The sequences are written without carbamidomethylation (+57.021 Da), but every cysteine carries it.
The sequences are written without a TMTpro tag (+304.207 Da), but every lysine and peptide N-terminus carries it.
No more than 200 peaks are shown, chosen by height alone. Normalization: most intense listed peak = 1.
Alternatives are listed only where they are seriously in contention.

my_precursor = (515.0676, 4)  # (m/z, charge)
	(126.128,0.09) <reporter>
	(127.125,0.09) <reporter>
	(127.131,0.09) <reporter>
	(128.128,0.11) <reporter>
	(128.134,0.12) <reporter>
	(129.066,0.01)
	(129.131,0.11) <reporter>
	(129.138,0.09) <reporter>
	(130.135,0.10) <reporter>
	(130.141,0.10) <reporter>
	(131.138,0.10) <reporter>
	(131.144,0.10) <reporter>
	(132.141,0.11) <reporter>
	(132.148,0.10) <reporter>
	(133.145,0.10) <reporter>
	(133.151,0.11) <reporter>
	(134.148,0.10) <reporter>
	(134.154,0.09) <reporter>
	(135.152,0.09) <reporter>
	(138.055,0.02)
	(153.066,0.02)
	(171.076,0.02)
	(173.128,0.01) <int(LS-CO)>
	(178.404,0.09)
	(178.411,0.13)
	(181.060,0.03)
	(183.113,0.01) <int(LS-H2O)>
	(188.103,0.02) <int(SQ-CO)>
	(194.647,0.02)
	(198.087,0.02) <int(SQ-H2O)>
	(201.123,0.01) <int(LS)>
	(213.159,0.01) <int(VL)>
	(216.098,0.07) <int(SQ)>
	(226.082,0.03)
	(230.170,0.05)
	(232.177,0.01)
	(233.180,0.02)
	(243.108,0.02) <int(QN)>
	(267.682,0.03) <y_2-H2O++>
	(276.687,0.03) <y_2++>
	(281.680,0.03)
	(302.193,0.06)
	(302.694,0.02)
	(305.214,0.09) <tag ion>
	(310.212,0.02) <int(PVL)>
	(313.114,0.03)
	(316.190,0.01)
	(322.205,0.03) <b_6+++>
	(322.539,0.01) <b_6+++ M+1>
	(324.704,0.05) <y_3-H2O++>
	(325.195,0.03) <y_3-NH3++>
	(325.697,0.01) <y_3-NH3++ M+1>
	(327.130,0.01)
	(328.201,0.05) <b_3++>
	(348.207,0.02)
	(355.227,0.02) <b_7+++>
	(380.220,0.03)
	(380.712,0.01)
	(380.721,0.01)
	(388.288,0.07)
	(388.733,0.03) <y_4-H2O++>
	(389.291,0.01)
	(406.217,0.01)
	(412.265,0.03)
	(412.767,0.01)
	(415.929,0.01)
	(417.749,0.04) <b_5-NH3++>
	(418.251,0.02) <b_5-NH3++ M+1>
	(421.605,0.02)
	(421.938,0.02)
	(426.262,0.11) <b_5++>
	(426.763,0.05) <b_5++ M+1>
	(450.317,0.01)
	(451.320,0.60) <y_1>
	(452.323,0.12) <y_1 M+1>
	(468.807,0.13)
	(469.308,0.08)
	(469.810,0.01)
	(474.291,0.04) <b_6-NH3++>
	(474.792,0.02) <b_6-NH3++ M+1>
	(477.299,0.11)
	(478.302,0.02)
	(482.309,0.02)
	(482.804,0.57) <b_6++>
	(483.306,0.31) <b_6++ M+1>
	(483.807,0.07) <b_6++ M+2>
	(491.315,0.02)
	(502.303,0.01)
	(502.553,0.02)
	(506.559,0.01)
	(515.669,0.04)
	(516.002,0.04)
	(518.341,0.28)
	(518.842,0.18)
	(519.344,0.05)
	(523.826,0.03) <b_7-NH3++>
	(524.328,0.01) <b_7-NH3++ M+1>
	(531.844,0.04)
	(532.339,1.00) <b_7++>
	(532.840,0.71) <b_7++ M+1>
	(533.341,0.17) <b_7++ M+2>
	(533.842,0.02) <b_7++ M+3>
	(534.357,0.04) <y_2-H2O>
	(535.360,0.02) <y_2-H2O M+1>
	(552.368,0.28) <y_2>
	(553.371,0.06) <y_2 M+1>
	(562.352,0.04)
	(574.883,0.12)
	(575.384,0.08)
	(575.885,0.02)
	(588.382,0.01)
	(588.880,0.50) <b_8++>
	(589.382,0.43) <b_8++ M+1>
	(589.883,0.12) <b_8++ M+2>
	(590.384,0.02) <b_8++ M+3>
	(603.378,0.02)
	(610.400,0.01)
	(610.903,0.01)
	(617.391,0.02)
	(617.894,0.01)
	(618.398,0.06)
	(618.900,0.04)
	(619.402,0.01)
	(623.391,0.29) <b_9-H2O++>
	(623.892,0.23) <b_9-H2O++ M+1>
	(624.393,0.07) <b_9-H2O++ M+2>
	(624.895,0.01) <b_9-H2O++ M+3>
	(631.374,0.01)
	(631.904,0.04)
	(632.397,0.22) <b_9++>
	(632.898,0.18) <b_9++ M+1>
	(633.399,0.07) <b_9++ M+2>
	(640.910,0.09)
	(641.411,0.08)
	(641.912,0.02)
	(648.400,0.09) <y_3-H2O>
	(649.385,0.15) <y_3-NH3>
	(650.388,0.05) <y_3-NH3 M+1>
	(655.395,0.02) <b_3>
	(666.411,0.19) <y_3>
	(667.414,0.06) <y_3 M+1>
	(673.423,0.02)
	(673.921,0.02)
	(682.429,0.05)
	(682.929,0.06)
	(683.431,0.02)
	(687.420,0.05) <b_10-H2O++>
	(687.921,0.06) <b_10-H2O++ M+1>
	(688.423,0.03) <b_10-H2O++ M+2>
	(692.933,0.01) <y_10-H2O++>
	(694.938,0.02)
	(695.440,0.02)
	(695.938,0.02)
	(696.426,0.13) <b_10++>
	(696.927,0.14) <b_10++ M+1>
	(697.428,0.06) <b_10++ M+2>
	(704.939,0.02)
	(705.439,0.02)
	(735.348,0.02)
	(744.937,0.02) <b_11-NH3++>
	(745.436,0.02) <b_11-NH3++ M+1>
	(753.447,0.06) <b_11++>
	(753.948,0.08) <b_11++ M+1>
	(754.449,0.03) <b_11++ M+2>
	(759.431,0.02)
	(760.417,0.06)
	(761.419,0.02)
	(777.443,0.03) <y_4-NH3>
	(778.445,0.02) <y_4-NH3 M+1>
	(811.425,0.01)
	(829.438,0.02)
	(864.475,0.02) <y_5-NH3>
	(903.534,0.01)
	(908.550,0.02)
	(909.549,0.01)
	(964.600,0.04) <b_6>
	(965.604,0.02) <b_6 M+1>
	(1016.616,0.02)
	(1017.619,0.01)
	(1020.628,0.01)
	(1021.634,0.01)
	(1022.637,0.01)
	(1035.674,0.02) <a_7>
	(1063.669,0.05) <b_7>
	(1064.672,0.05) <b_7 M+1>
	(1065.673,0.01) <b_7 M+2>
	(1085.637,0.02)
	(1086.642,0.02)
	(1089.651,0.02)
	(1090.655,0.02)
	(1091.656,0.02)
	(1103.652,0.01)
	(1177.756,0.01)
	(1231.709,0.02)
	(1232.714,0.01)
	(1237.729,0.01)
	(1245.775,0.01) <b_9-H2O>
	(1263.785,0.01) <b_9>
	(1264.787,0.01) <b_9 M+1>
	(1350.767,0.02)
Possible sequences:
  GHRPVLVLSQNTK 0.99
Calculated mass: 2056.2402 Da
Precursor mass error: +0.5 ppm
Share of listed intensity explained: 75%
Bonds covered: 9 of 12
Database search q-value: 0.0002
Source protein: T-complex protein 1 subunit gamma (CCT3, P49368)
Organism: Homo sapiens
Observed mass: 2056.241 Da

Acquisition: Sample source (organism): Homo sapiens. The sample: strain: HCT116; material: cell lysate; extract: soluble fraction after 48-58 °C heat gradient; multiplexed treatments: water control, O-acetyl-ADP-ribose, ADP-ribose, nicotinamide, NAD, AMP (1 mM each). The protein sample was treated with trypsin for digestion. Instrument used: Orbitrap Fusion Lumos. Fragmentation used: HCD.